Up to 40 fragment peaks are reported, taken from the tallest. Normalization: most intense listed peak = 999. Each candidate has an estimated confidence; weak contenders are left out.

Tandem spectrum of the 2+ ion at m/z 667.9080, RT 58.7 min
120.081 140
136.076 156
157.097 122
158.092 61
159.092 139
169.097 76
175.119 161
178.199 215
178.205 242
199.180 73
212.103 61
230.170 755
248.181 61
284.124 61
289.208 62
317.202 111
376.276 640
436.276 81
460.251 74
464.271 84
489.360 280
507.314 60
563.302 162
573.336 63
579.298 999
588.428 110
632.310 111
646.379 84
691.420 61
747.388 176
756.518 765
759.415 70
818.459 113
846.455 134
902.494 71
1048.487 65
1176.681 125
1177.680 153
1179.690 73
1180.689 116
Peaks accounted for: y1 at 376.276, y2 at 489.360, y3 at 588.428, y5 at 756.518, y6^2 at 436.276, b1 at 317.202, b2 at 464.271, b3 at 579.298, b5 at 747.388, b6 at 846.455, a1 at 289.208, a6 at 818.459, int(PA) at 169.097, int(DPA) at 284.124, immonium F at 120.081, intact tag at 230.170
Match: (tmt)-SFDPAVLK(tmt) (firm)
Modifications: a TMT 6/10/11-plex tag on the N-terminus and a TMT 6/10/11-plex tag on K8
Elemental formula: C57[13C]8H105N11[15N]2O16
Mass error: +0.2 ppm
Protein: Alpha-ketoglutarate-dependent dioxygenase FTO (Fto, Q8BGW1)
Location: 355-362
Species: Mus musculus
Neutral mass: 1333.801 Da
Stretches of unproven order: P4-A5

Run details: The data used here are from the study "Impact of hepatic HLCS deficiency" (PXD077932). Source organism: Mus musculus. Sample conditions: run type: fraction series; material: liver; genotype: Hlcs floxed; time: 24 h fasted; tmt mix: eGFP-injected control and iCre-injected Hlcs liver knockout; fraction: 8. The digesting enzyme was trypsin. Acquisition details: instrument Orbitrap Fusion Lumos, fragmentation HCD.